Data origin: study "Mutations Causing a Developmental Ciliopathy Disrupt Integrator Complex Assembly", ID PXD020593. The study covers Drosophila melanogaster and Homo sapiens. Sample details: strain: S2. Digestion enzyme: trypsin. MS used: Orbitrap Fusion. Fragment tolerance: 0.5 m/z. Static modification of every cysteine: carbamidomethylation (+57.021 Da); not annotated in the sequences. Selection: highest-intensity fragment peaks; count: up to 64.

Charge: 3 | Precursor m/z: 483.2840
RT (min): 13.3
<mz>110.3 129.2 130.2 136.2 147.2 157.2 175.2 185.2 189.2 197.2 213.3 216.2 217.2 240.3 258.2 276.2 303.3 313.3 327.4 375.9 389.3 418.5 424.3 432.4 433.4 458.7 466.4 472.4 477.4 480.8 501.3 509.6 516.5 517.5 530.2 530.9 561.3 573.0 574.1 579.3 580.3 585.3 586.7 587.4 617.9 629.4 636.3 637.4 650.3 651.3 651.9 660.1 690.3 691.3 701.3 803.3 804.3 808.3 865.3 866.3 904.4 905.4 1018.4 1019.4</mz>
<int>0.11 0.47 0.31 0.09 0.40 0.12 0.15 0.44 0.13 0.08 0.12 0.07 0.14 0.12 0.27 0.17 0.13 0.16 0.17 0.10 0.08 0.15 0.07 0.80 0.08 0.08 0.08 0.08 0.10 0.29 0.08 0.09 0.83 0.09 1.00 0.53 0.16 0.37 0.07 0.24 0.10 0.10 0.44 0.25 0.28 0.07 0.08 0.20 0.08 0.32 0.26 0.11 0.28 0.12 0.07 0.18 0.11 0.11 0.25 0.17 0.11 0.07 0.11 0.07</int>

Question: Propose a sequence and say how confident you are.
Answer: RRPNEPLPVIEK
Est. probability: 99%

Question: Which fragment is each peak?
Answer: y1 = 147.2, y2 = 276.2, y3 = 389.3, y5 = 585.3, b2 = 313.3, b2 2+ = 157.2, b5 2+ = 327.4, b6 2+ = 375.9, b7 2+ = 432.4, b8 2+ = 480.8, b9 2+ = 530.2, b10 2+ = 586.7, b11 2+ = 651.3, y2-H2O = 258.2, b5-NH3 = 636.3, a1 = 129.2, precursor-H2O 3+ = 477.4

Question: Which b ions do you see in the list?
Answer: b2, b5, b6, b7, b8, b9, b10 and b11.

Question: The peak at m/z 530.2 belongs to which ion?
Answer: Peak m/z 530.2 -> b9 2+: the first 9 residues (RRPNEPLPV), charge 2+.